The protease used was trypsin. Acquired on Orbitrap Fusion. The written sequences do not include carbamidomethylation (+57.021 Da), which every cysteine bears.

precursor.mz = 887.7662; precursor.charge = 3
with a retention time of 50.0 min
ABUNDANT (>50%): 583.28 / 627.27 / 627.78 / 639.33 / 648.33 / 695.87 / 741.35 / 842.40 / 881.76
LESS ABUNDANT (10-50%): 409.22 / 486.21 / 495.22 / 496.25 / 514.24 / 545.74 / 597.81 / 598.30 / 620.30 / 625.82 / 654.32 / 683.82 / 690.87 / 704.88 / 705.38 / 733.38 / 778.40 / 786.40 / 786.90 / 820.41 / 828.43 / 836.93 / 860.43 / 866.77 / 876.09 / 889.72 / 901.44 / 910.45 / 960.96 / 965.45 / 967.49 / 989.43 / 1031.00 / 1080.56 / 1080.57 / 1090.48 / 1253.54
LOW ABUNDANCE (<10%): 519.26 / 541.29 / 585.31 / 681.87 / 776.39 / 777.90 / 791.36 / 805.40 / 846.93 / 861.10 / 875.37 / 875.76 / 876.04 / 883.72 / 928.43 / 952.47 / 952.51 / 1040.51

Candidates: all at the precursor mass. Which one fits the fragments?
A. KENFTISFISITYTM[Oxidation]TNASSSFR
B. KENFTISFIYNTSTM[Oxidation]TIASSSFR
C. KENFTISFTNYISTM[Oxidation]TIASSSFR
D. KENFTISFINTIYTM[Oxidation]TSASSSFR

Chosen: D (KENFTISFINTIYTM[Oxidation]TSASSSFR).

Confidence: 99%
Peak identities:
409.22: y3
486.21: y9-H2O^2+
495.22: y9^2+
496.25: y4
519.26: b4
545.74: y10^2+
583.28: y5
597.81: b10^2+
620.30: b5
627.27: y11^2+
627.78: y11^2+ isotope
639.33: b11-H2O^2+
648.33: b11^2+
654.32: y6
683.82: y12^2+
695.87: b12-H2O^2+
704.88: b12^2+
705.38: b12^2+ isotope
733.38: b6
741.35: y7
777.90: b13-NH3^2+
778.40: b13-NH3^2+ isotope
786.40: b13^2+
786.90: b13^2+ isotope
791.36: y14^2+
820.41: b7
828.43: b14-NH3^2+
836.93: b14^2+
842.40: y8
881.76: prec-H2O^3+
901.44: b15-H2O^2+
910.45: b15^2+
952.47: b16-NH3^2+
960.96: b16^2+
967.49: b8
989.43: y9
1031.00: b18-H2O^2+
1080.57: b9
1090.48: y10
1253.54: y11